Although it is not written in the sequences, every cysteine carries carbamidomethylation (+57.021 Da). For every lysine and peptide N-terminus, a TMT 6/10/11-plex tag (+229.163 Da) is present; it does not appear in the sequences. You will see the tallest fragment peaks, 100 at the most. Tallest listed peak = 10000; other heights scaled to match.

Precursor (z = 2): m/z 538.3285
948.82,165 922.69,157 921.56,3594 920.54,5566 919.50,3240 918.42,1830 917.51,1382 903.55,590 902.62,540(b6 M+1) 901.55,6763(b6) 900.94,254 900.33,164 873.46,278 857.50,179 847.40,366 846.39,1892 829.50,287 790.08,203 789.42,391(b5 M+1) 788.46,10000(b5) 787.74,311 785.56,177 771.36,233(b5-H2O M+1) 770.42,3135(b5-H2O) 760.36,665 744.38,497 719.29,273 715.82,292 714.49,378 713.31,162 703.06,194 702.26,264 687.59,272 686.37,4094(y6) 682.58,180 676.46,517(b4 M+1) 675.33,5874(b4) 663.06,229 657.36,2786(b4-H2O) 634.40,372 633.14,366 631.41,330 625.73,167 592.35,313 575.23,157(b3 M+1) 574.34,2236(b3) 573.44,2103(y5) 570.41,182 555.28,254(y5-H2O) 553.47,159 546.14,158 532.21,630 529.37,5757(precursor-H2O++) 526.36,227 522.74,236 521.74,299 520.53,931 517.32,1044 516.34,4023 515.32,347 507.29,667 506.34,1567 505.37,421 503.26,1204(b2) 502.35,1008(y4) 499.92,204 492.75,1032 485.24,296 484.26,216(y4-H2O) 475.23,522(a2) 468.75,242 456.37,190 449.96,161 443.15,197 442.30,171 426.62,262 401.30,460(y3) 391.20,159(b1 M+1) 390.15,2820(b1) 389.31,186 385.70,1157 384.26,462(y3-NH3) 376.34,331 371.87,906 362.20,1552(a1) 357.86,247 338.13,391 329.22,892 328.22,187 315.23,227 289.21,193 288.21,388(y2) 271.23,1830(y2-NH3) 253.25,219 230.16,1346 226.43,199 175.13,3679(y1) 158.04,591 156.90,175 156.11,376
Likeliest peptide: CLATIIR, probability 99%
Modifications: only the fixed ones | Matched intensity: 56% | Backbone bonds with an ion: 6 of 6 | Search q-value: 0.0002 | Source protein: Cullin-associated NEDD8-dissociated protein 1 (PAPYR_1660, A0ABQ8UUC3) | Location: 354-360 | Species: Paratrimastix pyriformis

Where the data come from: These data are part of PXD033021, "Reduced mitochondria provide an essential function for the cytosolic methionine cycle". The analysed material came from Paratrimastix pyriformis. Experimental condition: material: cells; tmt channels: differential centrifugation subcellular fractions (LOPIT). The proteins underwent trypsin digestion. Tandem mass spectra were obtained on Orbitrap Fusion by means of CID fragmentation. Fragments were measured at unit resolution, so match them within 0.5 m/z.